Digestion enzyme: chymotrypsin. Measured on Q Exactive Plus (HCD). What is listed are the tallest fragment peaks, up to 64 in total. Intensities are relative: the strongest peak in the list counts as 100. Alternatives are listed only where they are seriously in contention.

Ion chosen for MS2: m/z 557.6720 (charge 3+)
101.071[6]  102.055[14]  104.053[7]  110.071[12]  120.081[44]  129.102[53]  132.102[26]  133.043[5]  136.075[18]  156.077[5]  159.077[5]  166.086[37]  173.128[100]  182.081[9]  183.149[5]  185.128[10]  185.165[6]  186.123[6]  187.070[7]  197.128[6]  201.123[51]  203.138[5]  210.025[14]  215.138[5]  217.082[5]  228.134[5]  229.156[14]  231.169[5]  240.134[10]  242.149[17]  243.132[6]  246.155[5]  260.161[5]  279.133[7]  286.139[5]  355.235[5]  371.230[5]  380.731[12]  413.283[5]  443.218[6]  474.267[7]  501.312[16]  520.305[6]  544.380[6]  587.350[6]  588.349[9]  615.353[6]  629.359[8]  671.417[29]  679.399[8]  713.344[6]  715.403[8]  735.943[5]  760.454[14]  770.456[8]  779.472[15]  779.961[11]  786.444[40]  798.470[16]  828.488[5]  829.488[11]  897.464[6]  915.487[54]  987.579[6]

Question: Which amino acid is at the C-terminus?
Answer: The residue is leucine or isoleucine (L/I).

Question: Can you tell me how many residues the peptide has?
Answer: Its length is 16 residues.

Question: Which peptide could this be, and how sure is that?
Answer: ISLKELGGLSEGKKVL, near certain

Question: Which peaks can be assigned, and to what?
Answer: imm E at 102.06 | y_1 at 132.10 | a_2 at 173.13 | b_2 at 201.12 | int LGG at 228.13 | y_2 at 231.17 | b_7^2 at 371.23 | y_7^2 at 380.73 | int GKKV at 413.28 | y_5 at 544.38 | y_12^2 at 615.35 | y_13^2 at 679.40 | y_14^2 at 735.94 | y_7 at 760.45 | b_15^2 at 770.46 | b_8 at 798.47 | y_10 at 987.58
Probable co-eluting peptide: SLEDGLNRVL [z=2] - y_4 at 501.31 | y_6 at 671.42 | y_7 at 786.44 | y_8 at 915.49